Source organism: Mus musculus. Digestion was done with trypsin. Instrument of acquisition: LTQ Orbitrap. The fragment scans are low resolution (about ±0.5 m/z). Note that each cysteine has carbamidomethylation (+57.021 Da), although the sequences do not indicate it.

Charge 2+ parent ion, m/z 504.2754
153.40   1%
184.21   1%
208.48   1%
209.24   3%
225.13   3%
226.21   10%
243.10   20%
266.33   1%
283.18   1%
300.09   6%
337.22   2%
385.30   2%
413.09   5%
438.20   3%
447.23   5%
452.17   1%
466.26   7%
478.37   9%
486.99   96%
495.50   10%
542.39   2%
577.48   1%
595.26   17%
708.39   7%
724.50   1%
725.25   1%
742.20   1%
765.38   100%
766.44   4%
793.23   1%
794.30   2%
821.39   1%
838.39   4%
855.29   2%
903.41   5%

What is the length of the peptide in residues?
9 amino acid residues.

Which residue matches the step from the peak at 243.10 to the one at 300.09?
The residue mass of glycine (G) is 57.02, which matches the gap of 56.99.

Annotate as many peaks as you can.
225.13 [b2-H2O+], 226.21 [b2-NH3+], 243.10 [b2+], 300.09 [b3+], 337.22 [y3+], 413.09 [b4+], 438.20 [y8-H2O++], 447.23 [y8++], 466.26 [y4+], 495.50 [precursor-H2O++], 595.26 [y5+], 708.39 [y6+], 765.38 [y7+], 766.44 [y7+ M+1], 838.39 [b8-NH3+], 855.29 [b8+]

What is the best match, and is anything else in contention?
#1 NQGIEEALK(+6) (confidence 0.99)

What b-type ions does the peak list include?
b2, b3, b4 and b8.

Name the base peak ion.
The peak at m/z 765.38 comes from y7+, that is, the last 7 residues (GIEEALK), charge 1+.